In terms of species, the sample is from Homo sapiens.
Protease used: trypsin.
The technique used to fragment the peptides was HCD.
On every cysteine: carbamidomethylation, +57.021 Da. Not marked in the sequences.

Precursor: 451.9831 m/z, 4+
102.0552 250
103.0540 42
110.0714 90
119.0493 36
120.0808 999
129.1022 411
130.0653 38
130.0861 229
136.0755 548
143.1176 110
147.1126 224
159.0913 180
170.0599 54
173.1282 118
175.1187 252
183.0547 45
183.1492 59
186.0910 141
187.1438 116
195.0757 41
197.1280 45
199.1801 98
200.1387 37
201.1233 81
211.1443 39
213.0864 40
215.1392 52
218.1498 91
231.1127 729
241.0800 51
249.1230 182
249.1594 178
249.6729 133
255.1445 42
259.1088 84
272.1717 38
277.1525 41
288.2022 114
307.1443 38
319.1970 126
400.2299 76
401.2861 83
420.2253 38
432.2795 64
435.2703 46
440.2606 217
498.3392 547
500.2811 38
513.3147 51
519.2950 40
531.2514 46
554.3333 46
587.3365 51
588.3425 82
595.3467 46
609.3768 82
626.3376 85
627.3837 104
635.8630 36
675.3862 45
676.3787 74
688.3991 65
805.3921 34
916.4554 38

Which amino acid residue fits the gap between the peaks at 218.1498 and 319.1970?
A gap of 101.0472 fits threonine (T), residue mass 101.0477.

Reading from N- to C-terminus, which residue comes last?
K = lysine.

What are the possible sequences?
EFEEYIRDKYITAK
Reliability: very high, 99%
Other contenders: nothing close

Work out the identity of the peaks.
102.0552 is a(1) | 120.0808 is F immonium | 129.1022 is y(1)-H2O | 130.0861 is y(1)-NH3 | 136.0755 is Y immonium | 147.1126 is y(1) | 200.1387 is y(2)-H2O | 201.1233 is y(2)-NH3 | 218.1498 is y(2) | 249.1230 is a(2) | 259.1088 is b(2)-H2O | 319.1970 is y(3) | 400.2299 is internal RDK | 432.2795 is y(4) | 513.3147 is internal IRDK | 554.3333 is y(9)++ | 595.3467 is y(5) | 635.8630 is y(10)++